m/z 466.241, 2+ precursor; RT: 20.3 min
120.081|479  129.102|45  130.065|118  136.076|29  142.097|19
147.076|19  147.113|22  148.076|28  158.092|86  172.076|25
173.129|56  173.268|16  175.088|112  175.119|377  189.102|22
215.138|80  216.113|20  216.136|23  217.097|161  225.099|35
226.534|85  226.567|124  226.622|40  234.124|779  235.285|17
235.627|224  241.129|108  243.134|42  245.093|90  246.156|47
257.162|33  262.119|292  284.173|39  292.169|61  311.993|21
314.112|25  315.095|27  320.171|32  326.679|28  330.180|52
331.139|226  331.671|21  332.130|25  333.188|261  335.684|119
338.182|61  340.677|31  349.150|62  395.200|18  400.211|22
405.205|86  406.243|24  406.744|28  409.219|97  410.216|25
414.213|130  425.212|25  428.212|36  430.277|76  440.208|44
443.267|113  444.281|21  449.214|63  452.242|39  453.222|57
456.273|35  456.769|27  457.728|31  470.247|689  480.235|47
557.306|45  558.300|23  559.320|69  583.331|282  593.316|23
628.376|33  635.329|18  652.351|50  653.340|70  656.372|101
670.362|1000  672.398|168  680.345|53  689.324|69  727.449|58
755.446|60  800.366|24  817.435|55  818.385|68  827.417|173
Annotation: {"imm. F": 120.081, "y1-17": 158.092, "y1": 175.119, "internal-HS": 225.099, "y4-18^2": 226.622, "a2": 234.124, "y4^2": 235.627, "b2-17": 245.093, "y2": 246.156, "b2": 262.119, "y5^2": 292.169, "internal-SIH-18": 320.171, "y6-18^2": 326.679, "b3-18": 331.139, "y3": 333.188, "y6^2": 335.684, "internal-SIH": 338.182, "b3": 349.150, "y7-18^2": 400.211, "y7^2": 409.219, "internal-SIHS": 425.212, "y4-17": 453.222, "parent-17^2": 457.728, "y4": 470.247, "y5": 583.331, "y6-18": 652.351, "y6-17": 653.340, "y6": 670.362, "y7": 817.435}
Proposed sequence: NFSIHSAR
Probability correct: 50%
Other possibilities: NFSLHSAR, probability 50%
These differ only by I and L, which have the same mass.
Apparently also in the isolation window: TRLEGVVR/2 at m/z 465.28, with y4 430.277, b5 557.306, y5 559.320, b6 656.372

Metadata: Origin (species): Fervidobacterium pennivorans DSM 9078. Sample details: strain: DSM 9078; genome: CP003260. Proteins were cut into peptides with trypsin. MS instrument: Orbitrap Exploris 480.